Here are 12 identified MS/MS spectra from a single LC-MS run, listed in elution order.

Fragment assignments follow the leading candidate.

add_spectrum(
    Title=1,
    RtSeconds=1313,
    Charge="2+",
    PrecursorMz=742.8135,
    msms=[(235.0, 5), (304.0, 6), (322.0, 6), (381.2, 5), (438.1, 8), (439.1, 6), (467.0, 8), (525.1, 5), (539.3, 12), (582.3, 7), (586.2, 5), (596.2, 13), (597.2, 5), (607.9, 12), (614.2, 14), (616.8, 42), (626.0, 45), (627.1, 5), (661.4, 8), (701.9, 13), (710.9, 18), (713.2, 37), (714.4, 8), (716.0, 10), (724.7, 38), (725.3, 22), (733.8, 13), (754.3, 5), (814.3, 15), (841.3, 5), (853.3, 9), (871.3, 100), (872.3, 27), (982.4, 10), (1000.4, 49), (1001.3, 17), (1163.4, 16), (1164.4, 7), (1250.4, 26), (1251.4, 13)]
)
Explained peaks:
- 381.2: y3 +SM[+15.9949]K
- 438.1: y4 +G
- 539.3: y5 +T
- 713.2: y7 +SS
- 814.3: y8 +T
- 871.3: y9 +G
- 1000.4: y10 +E
- 1163.4: y11 +Y
- 582.3: y11^2+
- 1250.4: y12 +S
- 626.0: y12^2+
- 661.4: y13^2+ +A
- 235.0: b2 +YA
- 322.0: b3 +S
- 614.2: b5 +YE
- 853.3: y9-H2O
- 982.4: y10-H2O
- 616.8: y12-H2O^2+
- 304.0: b3-H2O
- 467.0: b4-H2O
- 596.2: b5-H2O
- 754.3: b7-H2O
- 841.3: b8-H2O
- 586.2: a5
- 733.8: parent-H2O^2+
- 714.4: y7 M+1
- 872.3: y9 M+1
- 1001.3: y10 M+1
- 1164.4: y11 M+1
- 1251.4: y12 M+1
Ranking:
1. YASYEGTSSTGSM[+15.9949]K (prob. 99%)
Mods: oxidation on M13
Neutral mass: 1483.612 Da

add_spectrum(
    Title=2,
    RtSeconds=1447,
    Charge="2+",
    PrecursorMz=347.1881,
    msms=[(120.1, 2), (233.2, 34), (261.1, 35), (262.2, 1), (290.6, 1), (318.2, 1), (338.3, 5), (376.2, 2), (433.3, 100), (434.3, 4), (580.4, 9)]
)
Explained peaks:
- 376.2: y4
- 433.3: y5 +G
- 580.4: y6 +F
- 261.1: b2 +LF
- 318.2: b3 +G
- 233.2: a2
- 338.3: parent-H2O^2+
- 120.1: imm. F
Ranking:
1. LFGSGGR (prob. 98%)
Mods: none
Neutral mass: 692.362 Da

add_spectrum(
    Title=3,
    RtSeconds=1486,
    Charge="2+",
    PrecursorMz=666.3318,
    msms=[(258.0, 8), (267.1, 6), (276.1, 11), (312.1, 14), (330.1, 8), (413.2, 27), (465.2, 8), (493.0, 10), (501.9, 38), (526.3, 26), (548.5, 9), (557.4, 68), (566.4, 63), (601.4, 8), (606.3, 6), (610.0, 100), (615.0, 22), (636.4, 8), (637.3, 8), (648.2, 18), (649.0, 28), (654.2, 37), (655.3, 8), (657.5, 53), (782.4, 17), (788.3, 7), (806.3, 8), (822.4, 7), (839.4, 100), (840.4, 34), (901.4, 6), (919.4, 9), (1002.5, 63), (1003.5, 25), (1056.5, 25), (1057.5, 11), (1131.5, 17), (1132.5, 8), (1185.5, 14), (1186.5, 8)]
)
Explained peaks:
- 276.1: y2 +EK
- 413.2: y3 +H
- 526.3: y4 +L
- 654.2: y5 +Q
- 782.4: y6 +Q
- 839.4: y7 +G
- 1002.5: y8 +Y
- 501.9: y8^2+
- 1131.5: y9 +E
- 566.4: y9^2+
- 610.0: y10^2+ +S
- 330.1: b3 +LSE
- 806.3: b7
- 919.4: b8 +L
- 1056.5: b9 +H
- 1185.5: b10 +E
- 258.0: y2-H2O
- 636.4: y5-H2O
- 822.4: y7-NH3
- 557.4: y9-H2O^2+
- 312.1: b3-H2O
- 788.3: b7-H2O
- 901.4: b8-H2O
- 465.2: a4
- 657.5: parent-H2O^2+
- 655.3: y5 M+1
- 840.4: y7 M+1
- 1003.5: y8 M+1
- 1057.5: b9 M+1
- 1132.5: y9 M+1
- 1186.5: b10 M+1
Ranking:
1. LSEYGQQLHEK (prob. 99%)
Mods: none
Neutral mass: 1330.649 Da

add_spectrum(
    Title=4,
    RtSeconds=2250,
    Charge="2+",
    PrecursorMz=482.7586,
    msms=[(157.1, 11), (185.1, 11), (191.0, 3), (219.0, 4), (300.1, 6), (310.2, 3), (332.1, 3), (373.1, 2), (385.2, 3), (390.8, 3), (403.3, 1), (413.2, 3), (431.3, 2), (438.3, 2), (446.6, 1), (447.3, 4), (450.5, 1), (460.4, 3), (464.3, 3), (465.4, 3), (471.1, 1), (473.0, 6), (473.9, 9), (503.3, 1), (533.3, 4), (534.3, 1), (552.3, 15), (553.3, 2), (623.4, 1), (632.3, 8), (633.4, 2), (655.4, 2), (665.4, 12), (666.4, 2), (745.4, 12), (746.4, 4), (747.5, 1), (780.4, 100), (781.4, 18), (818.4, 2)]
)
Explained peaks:
- 310.2: y2 +YK
- 552.3: y4 +NQ
- 665.4: y5 +I
- 780.4: y6 +D
- 390.8: y6^2+
- 447.3: y7^2+ +I
- 185.1: b2 +AI
- 300.1: b3 +D
- 413.2: b4 +I
- 655.4: b6 +NQ
- 818.4: b7 +Y
- 157.1: a2
- 385.2: a4
- 473.9: parent-H2O^2+
- 553.3: y4 M+1
- 666.4: y5 M+1
- 781.4: y6 M+1
Ranking:
1. AIDINQYK (prob. 99%)
Mods: none
Neutral mass: 963.503 Da

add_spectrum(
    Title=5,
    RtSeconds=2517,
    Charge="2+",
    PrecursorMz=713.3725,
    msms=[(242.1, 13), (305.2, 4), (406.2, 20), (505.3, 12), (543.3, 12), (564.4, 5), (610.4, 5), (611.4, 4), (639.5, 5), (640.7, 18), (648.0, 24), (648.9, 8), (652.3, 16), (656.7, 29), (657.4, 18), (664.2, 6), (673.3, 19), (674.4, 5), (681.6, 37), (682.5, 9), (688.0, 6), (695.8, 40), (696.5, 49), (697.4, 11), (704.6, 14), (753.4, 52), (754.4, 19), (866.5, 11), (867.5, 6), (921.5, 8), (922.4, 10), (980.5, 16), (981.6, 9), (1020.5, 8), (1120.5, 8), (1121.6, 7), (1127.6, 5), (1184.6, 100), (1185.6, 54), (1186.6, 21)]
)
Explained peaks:
- 305.2: y3 +SAK
- 406.2: y4 +T
- 505.3: y5 +V
- 652.3: y6 +F
- 753.4: y7 +T
- 866.5: y8 +I
- 980.5: y9 +N
- 1127.6: y10 +M[+15.9949]
- 564.4: y10^2+
- 1184.6: y11 +G
- 656.7: y12^2+ +Q
- 242.1: b2 +IQ
- 673.3: b6
- 921.5: b8 +TF
- 1020.5: b9 +V
- 1121.6: b10 +T
- 648.0: y12-H2O^2+
- 543.3: b5-NH3
- 704.6: parent-H2O^2+
- 674.4: b6 M+1
- 754.4: y7 M+1
- 867.5: y8 M+1
- 981.6: y9 M+1
- 1185.6: y11 M+1
Ranking:
1. IQGM[+15.9949]NITFVTSAK (prob. 99%)
Mods: oxidation on M4
Neutral mass: 1424.730 Da

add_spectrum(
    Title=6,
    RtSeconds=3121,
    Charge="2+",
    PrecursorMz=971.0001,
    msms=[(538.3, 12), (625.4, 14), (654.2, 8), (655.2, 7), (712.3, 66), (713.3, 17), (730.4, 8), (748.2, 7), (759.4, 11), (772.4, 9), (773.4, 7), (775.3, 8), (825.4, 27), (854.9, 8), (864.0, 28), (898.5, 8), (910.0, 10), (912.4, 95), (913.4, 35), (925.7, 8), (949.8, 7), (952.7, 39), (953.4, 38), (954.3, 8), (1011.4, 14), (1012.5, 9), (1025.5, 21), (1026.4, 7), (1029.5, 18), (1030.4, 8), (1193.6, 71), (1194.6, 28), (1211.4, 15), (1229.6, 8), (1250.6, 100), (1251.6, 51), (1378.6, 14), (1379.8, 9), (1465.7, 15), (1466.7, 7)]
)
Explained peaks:
- 538.3: y4
- 625.4: y5 +S
- 712.3: y6 +S
- 825.4: y7 +I
- 912.4: y8 +S
- 1025.5: y9 +L
- 1193.6: y11 +PA
- 1250.6: y12 +G
- 1378.6: y13 +Q
- 1465.7: y14 +S
- 864.0: y17^2+ +SSS
- 748.2: b8
- 1029.5: b11 +PAL
- 1229.6: b13 +SI
- 854.9: y17-H2O^2+
- 730.4: b8-H2O
- 898.5: b10-H2O
- 1011.4: b11-H2O
- 713.3: y6 M+1
- 913.4: y8 M+1
- 1026.4: y9 M+1
- 1030.4: b11 M+1
- 1194.6: y11 M+1
- 1251.6: y12 M+1
- 1379.8: y13 M+1
- 1466.7: y14 M+1
Ranking:
1. TLSSSSQGPALSISSSIYR (prob. 99%)
Mods: none
Neutral mass: 1939.986 Da

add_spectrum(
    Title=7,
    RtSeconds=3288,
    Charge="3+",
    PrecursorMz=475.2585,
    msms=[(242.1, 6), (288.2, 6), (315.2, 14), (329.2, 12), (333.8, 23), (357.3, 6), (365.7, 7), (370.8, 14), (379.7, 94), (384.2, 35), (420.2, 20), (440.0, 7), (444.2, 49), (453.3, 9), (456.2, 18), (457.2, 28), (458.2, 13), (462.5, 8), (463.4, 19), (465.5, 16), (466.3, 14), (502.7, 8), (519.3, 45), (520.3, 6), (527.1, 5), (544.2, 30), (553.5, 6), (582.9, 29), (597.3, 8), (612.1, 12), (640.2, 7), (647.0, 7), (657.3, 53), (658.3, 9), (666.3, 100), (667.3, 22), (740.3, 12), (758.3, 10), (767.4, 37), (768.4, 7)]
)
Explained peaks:
- 420.2: y4
- 519.3: y5 +V
- 666.3: y6 +F
- 333.8: y6^2+
- 767.4: y7 +T
- 384.2: y7^2+
- 242.1: b2 +IQ
- 544.2: b5 +GMN
- 657.3: b6 +I
- 329.2: b6^2+
- 758.3: b7 +T
- 379.7: b7^2+
- 453.3: b8^2+ +F
- 502.7: b9^2+ +V
- 553.5: b10^2+ +T
- 582.9: y11-H2O^2+
- 647.0: y12-H2O^2+
- 527.1: b5-NH3
- 740.3: b7-H2O
- 370.8: b7-H2O^2+
- 444.2: b8-H2O^2+
- 520.3: y5 M+1
- 658.3: b6 M+1
- 667.3: y6 M+1
- 768.4: y7 M+1
Ranking:
1. IQGMNITFVTTAK (prob. 99%)
Mods: none
Neutral mass: 1422.754 Da

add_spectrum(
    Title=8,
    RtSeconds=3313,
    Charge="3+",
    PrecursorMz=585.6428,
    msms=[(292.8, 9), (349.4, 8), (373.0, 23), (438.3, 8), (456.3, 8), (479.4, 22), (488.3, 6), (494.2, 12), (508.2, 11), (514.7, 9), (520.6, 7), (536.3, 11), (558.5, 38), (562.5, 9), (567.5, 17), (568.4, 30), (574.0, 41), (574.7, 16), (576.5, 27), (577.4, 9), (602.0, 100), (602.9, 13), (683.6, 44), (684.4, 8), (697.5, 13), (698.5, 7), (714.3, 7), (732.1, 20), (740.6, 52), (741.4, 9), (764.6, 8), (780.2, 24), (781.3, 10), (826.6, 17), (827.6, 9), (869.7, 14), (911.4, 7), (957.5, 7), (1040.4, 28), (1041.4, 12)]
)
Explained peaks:
- 292.8: y5^2+
- 697.5: y6 +I
- 349.4: y6^2+
- 826.6: y7 +E
- 957.5: y8 +M
- 479.4: y8^2+
- 514.7: y9^2+ +A
- 558.5: y10^2+ +S
- 602.0: y11^2+ +S
- 683.6: y12^2+ +Y
- 740.6: y13^2+ +N
- 494.2: y13^3+
- 536.3: b4-NH3
- 780.2: b7-H2O
- 911.4: b8-H2O
- 1040.4: b9-H2O
- 520.6: b9-H2O^2+
- 698.5: y6 M+1
- 781.3: b7-H2O M+1
- 827.6: y7 M+1
- 1041.4: b9-H2O M+1
Ranking:
1. QFNYSSAMEIPVLKK (prob. 99%)
Mods: none
Neutral mass: 1753.907 Da

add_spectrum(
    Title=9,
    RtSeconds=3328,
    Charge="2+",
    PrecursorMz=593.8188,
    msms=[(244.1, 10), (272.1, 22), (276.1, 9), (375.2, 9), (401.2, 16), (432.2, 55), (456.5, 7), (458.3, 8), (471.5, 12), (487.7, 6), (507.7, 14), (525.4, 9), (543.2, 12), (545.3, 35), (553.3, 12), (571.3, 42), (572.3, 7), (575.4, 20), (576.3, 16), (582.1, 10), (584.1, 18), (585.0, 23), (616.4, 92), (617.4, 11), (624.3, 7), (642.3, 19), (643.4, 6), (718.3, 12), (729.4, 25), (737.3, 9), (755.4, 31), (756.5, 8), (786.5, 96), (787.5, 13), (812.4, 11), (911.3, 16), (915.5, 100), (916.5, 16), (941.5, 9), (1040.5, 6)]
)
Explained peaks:
- 276.1: y2 +EK
- 375.2: y3 +V
- 432.2: y4 +G
- 545.3: y5 +L
- 616.4: y6 +A
- 729.4: y7 +I
- 786.5: y8 +G
- 915.5: y9 +E
- 507.7: y10^2+ +V
- 272.1: b3 +DGV
- 401.2: b4 +E
- 571.3: b6 +GI
- 642.3: b7 +A
- 755.4: b8 +L
- 812.4: b9 +G
- 911.3: b10 +V
- 1040.5: b11 +E
- 553.3: b6-H2O
- 624.3: b7-H2O
- 737.3: b8-H2O
- 244.1: a3
- 458.3: b5 or y9^2+
- 585.0: parent-H2O^2+
- 572.3: b6 M+1
- 617.4: y6 M+1
- 643.4: b7 M+1
- 756.5: b8 M+1
- 787.5: y8 M+1
- 916.5: y9 M+1
Ranking:
1. DGVEGIALGVEK (prob. 99%)
Mods: none
Neutral mass: 1185.623 Da

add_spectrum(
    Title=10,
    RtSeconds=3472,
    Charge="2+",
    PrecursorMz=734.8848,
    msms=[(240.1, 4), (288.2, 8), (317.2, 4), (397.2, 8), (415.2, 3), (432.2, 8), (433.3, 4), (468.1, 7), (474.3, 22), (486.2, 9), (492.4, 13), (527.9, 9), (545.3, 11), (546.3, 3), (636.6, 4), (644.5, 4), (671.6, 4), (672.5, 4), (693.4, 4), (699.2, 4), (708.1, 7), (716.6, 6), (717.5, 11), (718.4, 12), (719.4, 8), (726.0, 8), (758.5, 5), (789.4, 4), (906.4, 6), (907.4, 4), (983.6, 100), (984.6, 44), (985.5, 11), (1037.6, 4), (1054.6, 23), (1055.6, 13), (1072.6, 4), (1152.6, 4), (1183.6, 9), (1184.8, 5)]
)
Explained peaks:
- 317.2: y3 +LGK
- 432.2: y4 +D
- 545.3: y5 +L
- 644.5: y6 +V
- 758.5: y7 +N
- 983.6: y9 +PQ
- 492.4: y9^2+
- 1054.6: y10 +A
- 527.9: y10^2+
- 1183.6: y11 +E
- 415.2: b4
- 486.2: b5 +A
- 1152.6: b11
- 397.2: b4-H2O
- 468.1: b5-H2O
- 693.4: b7-H2O
- 906.4: b9-H2O
- 726.0: parent-H2O^2+
- 546.3: y5 M+1
- 984.6: y9 M+1
- 1055.6: y10 M+1
- 1184.8: y11 M+1
Ranking:
1. EGVEAPQNVLDLGK (prob. 99%)
Mods: none
Neutral mass: 1467.755 Da

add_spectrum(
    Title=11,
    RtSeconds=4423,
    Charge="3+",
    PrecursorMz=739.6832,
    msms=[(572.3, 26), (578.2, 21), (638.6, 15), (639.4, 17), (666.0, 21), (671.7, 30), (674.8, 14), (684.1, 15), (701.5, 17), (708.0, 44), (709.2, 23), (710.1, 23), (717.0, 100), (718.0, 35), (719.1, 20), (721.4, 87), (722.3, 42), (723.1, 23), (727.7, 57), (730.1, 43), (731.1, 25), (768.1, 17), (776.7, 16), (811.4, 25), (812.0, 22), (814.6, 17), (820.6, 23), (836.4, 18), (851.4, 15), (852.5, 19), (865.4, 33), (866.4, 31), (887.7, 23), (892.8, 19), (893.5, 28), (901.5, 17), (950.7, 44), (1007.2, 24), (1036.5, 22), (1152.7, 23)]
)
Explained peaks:
- 572.3: y6
- 836.4: y8 +TY
- 684.1: y13^2+
- 820.6: y15^2+ +SW
- 578.2: b5
- 851.4: b7 +SW
- 901.5: b16^2+
Ranking:
1. ADIDYSWDEANTTYGVLGVK (prob. 90%)
Mods: none
Neutral mass: 2216.028 Da

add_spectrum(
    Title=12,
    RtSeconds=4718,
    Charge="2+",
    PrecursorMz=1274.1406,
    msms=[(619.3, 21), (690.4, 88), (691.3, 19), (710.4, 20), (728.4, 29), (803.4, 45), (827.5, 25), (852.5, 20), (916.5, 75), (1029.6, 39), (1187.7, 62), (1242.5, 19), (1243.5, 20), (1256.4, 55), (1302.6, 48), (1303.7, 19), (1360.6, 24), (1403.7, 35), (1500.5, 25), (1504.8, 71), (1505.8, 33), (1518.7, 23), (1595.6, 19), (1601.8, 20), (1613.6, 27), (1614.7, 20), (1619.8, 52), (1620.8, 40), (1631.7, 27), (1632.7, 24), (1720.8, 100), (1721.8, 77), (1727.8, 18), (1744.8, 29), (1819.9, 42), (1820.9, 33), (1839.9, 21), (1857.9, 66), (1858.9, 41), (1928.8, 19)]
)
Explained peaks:
- 619.3: y5
- 690.4: y6 +A
- 803.4: y7 +L
- 916.5: y8 +L
- 1029.6: y9 +I
- 1187.7: y11 +GT
- 1302.6: y12 +D
- 1403.7: y13 +T
- 1504.8: y14 +T
- 1619.8: y15 +D
- 1720.8: y16 +T
- 1819.9: y17 +V
- 728.4: b7
- 827.5: b8 +V
- 1360.6: b13
- 1518.7: b15 +GT
- 1631.7: b16 +I
- 1744.8: b17 +L
- 1857.9: b18 +L
- 1601.8: y15-H2O
- 710.4: b7-H2O
- 1613.6: b16-H2O
- 1727.8: b17-NH3
- 1839.9: b18-H2O
- 691.3: y6 M+1
- 1303.7: y12 M+1
- 1505.8: y14 M+1
- 1614.7: b16-H2O M+1
- 1620.8: y15 M+1
- 1632.7: b16 M+1
- 1721.8: y16 M+1
- 1820.9: y17 M+1
- 1858.9: b18 M+1
Ranking:
1. EGDVVEVVTDTTDGTILLAEM[+15.9949]PVK (prob. 99%)
Mods: oxidation on M21
Neutral mass: 2546.267 Da

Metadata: Peptides were generated by digestion with trypsin. Instrument: LTQ Orbitrap Velos; fragmentation: CID. Expect fragment mass errors of up to 0.5 m/z.